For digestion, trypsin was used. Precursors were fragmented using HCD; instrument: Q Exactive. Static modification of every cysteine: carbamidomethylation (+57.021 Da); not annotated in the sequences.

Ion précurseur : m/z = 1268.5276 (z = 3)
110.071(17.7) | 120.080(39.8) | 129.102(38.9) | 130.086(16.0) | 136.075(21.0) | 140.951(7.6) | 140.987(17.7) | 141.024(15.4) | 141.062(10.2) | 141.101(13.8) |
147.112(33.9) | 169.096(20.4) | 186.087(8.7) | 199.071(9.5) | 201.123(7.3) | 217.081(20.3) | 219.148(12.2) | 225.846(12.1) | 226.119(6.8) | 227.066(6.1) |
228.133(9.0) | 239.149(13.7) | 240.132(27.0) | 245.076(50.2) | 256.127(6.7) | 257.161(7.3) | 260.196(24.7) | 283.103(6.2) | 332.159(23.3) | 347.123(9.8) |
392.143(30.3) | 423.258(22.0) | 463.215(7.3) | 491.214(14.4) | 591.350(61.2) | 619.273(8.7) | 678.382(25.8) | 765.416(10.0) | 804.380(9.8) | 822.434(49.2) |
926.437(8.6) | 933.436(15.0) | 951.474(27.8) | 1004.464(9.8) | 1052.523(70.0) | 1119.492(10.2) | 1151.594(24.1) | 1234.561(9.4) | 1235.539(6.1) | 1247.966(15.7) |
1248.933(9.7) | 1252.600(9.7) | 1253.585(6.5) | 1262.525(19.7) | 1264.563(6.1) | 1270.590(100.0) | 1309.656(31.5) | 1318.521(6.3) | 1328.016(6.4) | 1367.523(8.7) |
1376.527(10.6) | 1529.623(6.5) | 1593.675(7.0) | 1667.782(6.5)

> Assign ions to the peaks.
120.080 → Imm-F
129.102 → y1-H2O
130.086 → y1-NH3
136.075 → Imm-Y
141.101 → internal PA-CO
147.112 → y1
169.096 → internal PA
186.087 → internal GQ
201.123 → internal TV
217.081 → a2
227.066 → b2-H2O
228.133 → internal VQ
245.076 → b2
256.127 → internal SPA
257.161 → internal QK
260.196 → y2
332.159 → internal PAY
392.143 → b3
423.258 → y3
463.215 → a4
491.214 → b4
591.350 → y5
619.273 → b5
678.382 → y6
765.416 → y7
804.380 → b7
822.434 → y8
926.437 → y18²⁺
933.436 → b8
951.474 → y9
1004.464 → b9
1052.523 → y10
1119.492 → b10
1151.594 → y11
1247.966 → b22²⁺
1262.525 → prec-H2O³⁺
1309.656 → y13
1367.523 → b25-H2O²⁺
1376.527 → b25²⁺

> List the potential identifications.
N[Deamidated]EFVQKGEADDEDDDEDGQDNQGTVTEGSSPAYLK, 0.98

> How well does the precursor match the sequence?
-3.0 ppm, based on a calculated m/z of 1268.5315.

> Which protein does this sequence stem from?
Protein polybromo-1 (PBRM1, Q86U86), residues 149 to 183.

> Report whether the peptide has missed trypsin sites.
Number missed: 1, directly after K6.

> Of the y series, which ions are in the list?
y1, y2, y3, y5, y6, y7, y8, y9, y10, y11, y13 and y18.